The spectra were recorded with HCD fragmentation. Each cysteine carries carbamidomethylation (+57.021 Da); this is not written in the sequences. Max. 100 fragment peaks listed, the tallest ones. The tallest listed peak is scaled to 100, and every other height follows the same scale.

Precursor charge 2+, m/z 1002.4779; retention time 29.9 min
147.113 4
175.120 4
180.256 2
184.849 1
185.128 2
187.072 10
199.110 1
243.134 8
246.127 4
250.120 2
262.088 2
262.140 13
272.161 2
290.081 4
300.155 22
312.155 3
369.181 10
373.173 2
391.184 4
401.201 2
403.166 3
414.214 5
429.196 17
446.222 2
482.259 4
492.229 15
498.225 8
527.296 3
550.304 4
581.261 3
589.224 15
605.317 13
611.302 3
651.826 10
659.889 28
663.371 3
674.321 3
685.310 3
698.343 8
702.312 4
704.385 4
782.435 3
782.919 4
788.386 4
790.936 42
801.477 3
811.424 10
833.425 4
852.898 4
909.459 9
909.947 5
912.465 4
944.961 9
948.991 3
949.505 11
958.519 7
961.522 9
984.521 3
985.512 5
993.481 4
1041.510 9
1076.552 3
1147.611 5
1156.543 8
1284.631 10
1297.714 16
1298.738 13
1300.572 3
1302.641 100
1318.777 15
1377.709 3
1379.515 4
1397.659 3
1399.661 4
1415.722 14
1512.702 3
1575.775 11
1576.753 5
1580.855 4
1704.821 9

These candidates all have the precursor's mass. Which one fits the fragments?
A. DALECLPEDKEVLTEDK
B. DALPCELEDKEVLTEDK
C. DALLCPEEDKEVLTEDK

A fits best.

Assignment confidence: confident
Peak assignments: 147.113 is y_1+, 262.140 is y_2+, 391.184 is y_3+, 492.229 is y_4+, 605.317 is y_5+, 704.385 is y_6+, 833.425 is y_7+, 961.522 is y_8+, 1076.552 is y_9+, 1302.641 is y_11+, 651.826 is y_11++, 1415.722 is y_12+, 1575.775 is y_13+, 788.386 is y_13++, 1704.821 is y_14+, 852.898 is y_14++, 909.459 is y_15++, 944.961 is y_16++, 187.072 is b_2+, 300.155 is b_3+, 429.196 is b_4+, 589.224 is b_5+, 702.312 is b_6+, 1300.572 is b_11+, 1399.661 is b_12+, 1512.702 is b_13+, 373.173 is y_3-H2O+, 1284.631 is y_11-H2O+, 272.161 is a_3+, 401.201 is a_4+, 674.321 is a_6+, 993.481 is precursor-H2O++, 185.128 is AL internal, 243.134 is LE internal, 262.088 is EC-CO internal, 290.081 is EC internal, 403.166 is LEC internal